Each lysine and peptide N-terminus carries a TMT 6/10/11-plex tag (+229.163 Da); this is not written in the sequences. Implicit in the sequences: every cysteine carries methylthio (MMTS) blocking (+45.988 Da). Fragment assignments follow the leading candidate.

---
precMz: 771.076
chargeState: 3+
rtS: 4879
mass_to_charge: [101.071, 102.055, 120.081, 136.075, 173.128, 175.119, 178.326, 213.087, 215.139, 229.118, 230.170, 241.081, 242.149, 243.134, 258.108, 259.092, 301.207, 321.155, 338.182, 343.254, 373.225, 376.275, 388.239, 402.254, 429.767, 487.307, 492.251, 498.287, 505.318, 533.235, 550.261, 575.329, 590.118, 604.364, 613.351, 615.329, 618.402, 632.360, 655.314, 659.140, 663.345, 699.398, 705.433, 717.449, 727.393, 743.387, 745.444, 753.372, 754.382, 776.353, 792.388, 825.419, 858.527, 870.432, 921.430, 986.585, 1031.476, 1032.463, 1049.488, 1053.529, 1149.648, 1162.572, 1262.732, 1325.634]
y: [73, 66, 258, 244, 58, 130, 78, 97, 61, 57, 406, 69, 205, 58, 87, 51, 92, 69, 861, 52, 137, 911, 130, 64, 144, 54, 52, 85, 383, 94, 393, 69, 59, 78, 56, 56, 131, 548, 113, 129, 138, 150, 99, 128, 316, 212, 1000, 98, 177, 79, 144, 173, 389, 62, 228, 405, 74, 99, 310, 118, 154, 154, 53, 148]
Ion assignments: [(175.12, "y1 +R"), (338.18, "y2 +Y"), (550.26, "y4 +PD"), (663.35, "y5 +I"), (792.39, "y6 +E"), (921.43, "y7 +E"), (1049.49, "y8 +Q"), (1162.57, "y9 +I"), (1325.63, "y10 +Y"), (301.21, "b1 +A"), (388.24, "b2 +S"), (632.36, "b4 +PF"), (745.44, "b5 +L"), (858.53, "b6 +L"), (986.59, "b7 +Q"), (1149.65, "b8 +Y"), (1262.73, "b9 +I"), (321.16, "y2-NH3"), (533.24, "y4-NH3"), (1031.48, "y8-H2O"), (1032.46, "y8-NH3"), (604.36, "a4"), (717.45, "a5"), (213.09, "internal-PD"), (215.14, "internal-EI-CO"), (241.08, "internal-EE-H2O"), (242.15, "internal-LQ"), (243.13, "internal-EI"), (258.11, "internal-QE"), (259.09, "internal-EE"), (101.07, "imm(Q)"), (102.06, "imm(E)"), (120.08, "imm(F)"), (136.08, "imm(Y)"), (230.17, "cleaved tag")]
Ranked matches:
#1 ASPFLLQYIQEEIPDYR - secure, 99%
Modifications: only the fixed ones | Theoretical neutral mass: 2310.2099 Da | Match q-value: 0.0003 | Measured neutral mass: 2310.206 Da | Order taken from the database: P3-F4, P14-D15

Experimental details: The specimen is from Mus musculus. The sample: strain: C57BL/6J; material: quadriceps muscle; extract: TiO2 phosphopeptide enrichment (acetyl-lysine flow-through); sex: female; mixed groups: young, aged, aged + Corylin, pooled reference. Proteins were proteolysed with trypsin. Instrument = Orbitrap Fusion Lumos.